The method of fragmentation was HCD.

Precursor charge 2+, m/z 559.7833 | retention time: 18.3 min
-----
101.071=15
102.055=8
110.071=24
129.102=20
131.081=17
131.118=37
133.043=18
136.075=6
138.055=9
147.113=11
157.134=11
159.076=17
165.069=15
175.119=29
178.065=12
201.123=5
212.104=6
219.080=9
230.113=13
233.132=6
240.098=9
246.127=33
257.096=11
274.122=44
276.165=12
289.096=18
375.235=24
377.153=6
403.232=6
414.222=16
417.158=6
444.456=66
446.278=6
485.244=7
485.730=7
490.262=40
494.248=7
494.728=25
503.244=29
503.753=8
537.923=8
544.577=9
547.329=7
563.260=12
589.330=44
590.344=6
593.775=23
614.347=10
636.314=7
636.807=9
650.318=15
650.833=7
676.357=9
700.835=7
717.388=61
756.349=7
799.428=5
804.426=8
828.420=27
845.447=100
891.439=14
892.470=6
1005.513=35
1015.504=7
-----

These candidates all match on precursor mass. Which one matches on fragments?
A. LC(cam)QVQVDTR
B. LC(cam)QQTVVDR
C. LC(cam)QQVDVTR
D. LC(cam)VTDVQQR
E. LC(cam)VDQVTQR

Choice C (LC(cam)QQVDVTR). The number of matched b and y ions is 7 for A, 6 for B, 9 for C, 4 for D and 4 for E.

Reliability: confident
Peak assignments: 101.07 (immonium Q), 133.04 (immonium C(cam)), 175.12 (y1+), 201.12 (internal VT), 246.13 (a2+), 274.12 (b2+), 276.17 (y2+), 289.10 (internal C(cam)Q), 375.24 (y3+), 414.22 (y7-H2O++), 417.16 (internal C(cam)QQ), 490.26 (y4+), 494.73 (y8-NH3++), 503.24 (y8++), 589.33 (y5+), 717.39 (y6+), 828.42 (y7-NH3+), 845.45 (y7+)